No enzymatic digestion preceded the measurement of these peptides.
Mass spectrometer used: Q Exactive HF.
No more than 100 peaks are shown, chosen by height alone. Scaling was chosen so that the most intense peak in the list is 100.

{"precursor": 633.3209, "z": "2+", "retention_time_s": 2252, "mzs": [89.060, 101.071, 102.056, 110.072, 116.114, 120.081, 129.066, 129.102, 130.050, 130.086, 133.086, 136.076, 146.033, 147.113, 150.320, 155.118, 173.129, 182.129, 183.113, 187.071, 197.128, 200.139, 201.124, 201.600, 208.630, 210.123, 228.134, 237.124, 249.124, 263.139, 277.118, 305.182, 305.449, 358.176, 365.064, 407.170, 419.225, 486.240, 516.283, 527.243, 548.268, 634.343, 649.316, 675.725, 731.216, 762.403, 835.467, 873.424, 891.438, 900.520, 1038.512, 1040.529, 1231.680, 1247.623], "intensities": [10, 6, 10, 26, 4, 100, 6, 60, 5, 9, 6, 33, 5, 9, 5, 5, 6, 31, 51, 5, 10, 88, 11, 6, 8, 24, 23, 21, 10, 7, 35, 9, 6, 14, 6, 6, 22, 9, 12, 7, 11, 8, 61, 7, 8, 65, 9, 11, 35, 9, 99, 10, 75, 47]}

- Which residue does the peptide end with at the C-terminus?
  K, lysine.

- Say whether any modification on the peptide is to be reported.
  No modification to report.

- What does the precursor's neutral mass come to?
  It comes to 1264.627 Da, via (m/z − 1.00728) × 2.

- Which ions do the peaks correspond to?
  147.113 y1; 305.182 y3; 419.225 y4; 548.268 y5; 649.316 y6; 762.403 y7; 891.438 y8; 1038.512 y9; 228.134 b2; 129.102 y1-H2O; 130.086 y1-NH3; 201.124 y2-NH3; 873.424 y8-H2O; 210.123 b2-H2O; 358.176 b3-NH3; 486.240 b4-H2O; 101.071 a1; 200.139 a2; 249.124 int FE-CO; 277.118 int FE; 102.056 Imm-E; 120.081 Imm-F

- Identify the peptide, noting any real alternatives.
  QVFEITENSAK 0.99